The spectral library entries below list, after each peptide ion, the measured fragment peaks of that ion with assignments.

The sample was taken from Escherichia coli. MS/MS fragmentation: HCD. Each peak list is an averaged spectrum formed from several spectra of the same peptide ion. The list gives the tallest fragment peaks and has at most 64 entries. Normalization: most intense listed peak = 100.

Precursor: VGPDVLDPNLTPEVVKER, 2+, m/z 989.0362
<pre>
175.12	10.6 y1
229.16	6.9
270.11	7.4 int GPD
312.16	5.9 int PDV
323.17	3.8
341.18	9.0 a4
351.17	4.1 b4-H2O
369.18	13.4 b4
422.25	4.2
428.22	2.9
440.25	13.9 a5
450.24	4.1 b5-H2O
468.25	10.4 b5
482.26	7.8
527.29	10.1
531.33	5.6 y4
579.28	4.9
581.33	7.8 b6
597.29	6.2
641.37	5.6 y11++
678.35	6.0 b7-H2O
696.36	26.2 b7
711.37	9.7
842.47	4.1
856.50	19.3 y7
876.41	4.7
911.00	7.6 y16++
925.49	8.9
939.52	5.4 y17++
957.54	11.6 y8
980.05	3.7 precursor-H2O++
980.52	5.7 precursor-NH3++
1070.62	4.0 y9
1184.68	3.3 y10
1281.72	100.0 y11
1396.75	26.4 y12
1509.83	15.2 y13
</pre>
Confidence in the match: 99%

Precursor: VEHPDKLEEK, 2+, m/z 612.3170
<pre>
102.06	6.6 imm. E
110.07	66.0 imm. H
129.10	43.8 y1-H2O
130.09	19.5 y1-NH3
136.08	13.3
147.11	36.8 y1
167.06	10.3
201.12	10.2 a2
229.12	5.5 b2
235.12	5.0 int HP
235.14	9.6
239.09	25.8
240.13	7.9
241.09	14.5
249.10	5.2 int EH-H2O
258.14	29.3 y2-H2O
267.11	12.1 int EH
276.15	28.8 y2
285.01	8.3
287.01	6.7
295.10	8.8
299.06	23.3
301.06	16.9
341.18	5.0 int PDK
348.17	9.3 b3-H2O
355.07	59.6
357.07	100.0
366.18	45.7 b3
373.08	8.5
375.08	15.2
417.03	11.7
418.73	6.6
420.99	12.0
429.73	5.9 y7++
489.26	14.8 y8-H2O++
490.29	6.8
498.26	52.0 y8++
513.29	10.2
548.80	9.6
553.78	5.4 y9-H2O++
562.78	5.9 y9++
583.31	8.7 int PDKLE
603.85	8.0
604.34	9.6
622.33	5.8
646.38	9.0 y5
712.35	9.9 int PDKLEE
735.42	7.9
761.40	6.2 y6
787.38	14.1
801.43	5.2 b7-H2O
818.45	6.5
831.49	8.6
836.46	12.7
840.44	9.6 y7-H2O
858.46	87.6 y7
931.54	6.2
948.48	8.3 b8
949.55	13.1
995.51	8.5 y8
1025.56	7.5
1077.52	6.4 b9
1078.58	13.2
1096.60	10.3
</pre>
Confidence in the match: 99%

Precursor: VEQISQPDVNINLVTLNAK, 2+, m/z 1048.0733
<pre>
147.11	5.8 y1
156.75	3.0
175.12	10.1
196.14	3.5
197.13	7.8
198.09	7.0 int SQ-H2O
200.14	4.6 y2-H2O
213.09	6.9 int PD
214.15	14.4 int QI-CO
216.10	10.8 int SQ
218.15	5.3 y2
229.12	31.5 b2
240.10	9.7 int EQ-H2O
242.15	11.5 int QI
258.11	16.6 int EQ
280.13	2.7
282.18	2.4
284.16	3.5
297.16	11.9
301.78	29.2
311.17	11.6
312.15	9.6 int PDV
315.17	8.6 y3-NH3
325.19	2.9
332.19	12.6 y3
339.17	3.6 b3-H2O
353.18	5.4 int EQI-H2O
357.18	100.0 b3
371.19	5.5 int EQI
399.19	5.2
409.17	3.1
422.20	5.5
426.20	20.5 int PDVN
439.23	4.7
440.21	7.4 int QPDV
442.27	8.5 a4
444.21	4.4
445.28	7.8 y4
455.26	3.5 int NINL
457.24	3.1 int QISQ
470.26	15.9 b4
539.28	16.7 b5-H2O
546.32	28.6 y5
554.26	5.8
557.29	8.6 b5
572.27	2.9
645.39	11.3 y6
650.32	4.7
653.32	4.0 int PDVNIN
667.34	8.9 b6-H2O
685.35	8.7 b6
749.38	3.5
758.48	5.2 y7
766.41	7.1
865.48	4.7
872.52	14.1 y8
985.60	5.0 y9
1099.65	11.3 y10
1198.71	6.9 y11
1393.77	6.5 y13-NH3
1410.79	90.6 y13
1521.83	7.5 y14-NH3
1538.84	3.7 y14
1625.88	19.3 y15
</pre>
Confidence in the match: 99%

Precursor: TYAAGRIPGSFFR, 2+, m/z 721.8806
<pre>
101.07	13.0
102.06	6.4
110.07	21.3
112.09	11.7 imm. R-NH3
115.09	10.0 int AA-CO
116.07	7.6
120.08	42.1 imm. F
129.10	45.5
130.09	7.9
136.08	33.8 imm. Y
143.08	6.6 int AA
143.12	17.8
147.11	15.2
158.09	11.3 y1-NH3
171.11	11.6
175.12	91.2 y1
180.46	17.8
180.48	12.7
180.59	11.9
180.61	7.4
183.15	10.9
197.13	6.2
201.12	8.1
215.14	11.8
226.12	13.1
229.12	6.0
231.10	12.9
237.12	93.9 a2
244.13	13.1
265.12	54.8 b2
268.14	5.2
271.14	9.3
305.16	15.7 y2-NH3
314.17	12.9
322.19	5.9 y2
336.16	36.9 b3
339.18	11.3
341.18	8.1
428.22	20.1
554.31	6.3 y10++
589.83	8.3 y11++
603.29	10.0 b6-NH3
620.32	27.3 b6
671.36	8.2 y12++
693.34	15.2 y6-NH3
699.87	100.0
704.37	10.6
705.41	11.3 a7
706.88	6.2
710.37	80.3 y6
712.88	38.2 precursor-H2O++
713.38	44.3 precursor-NH3++
733.41	20.0 b7
823.45	33.5 y7
846.97	11.9
974.51	9.4 b10
1019.55	30.9 y9-NH3
1090.59	31.5 y10-NH3
1093.58	8.2 a11
1121.58	16.9 b11
1161.62	44.1 y11-NH3
1240.65	19.8 a12
1268.65	22.7 b12
1286.67	9.8
</pre>
Confidence in the match: 99%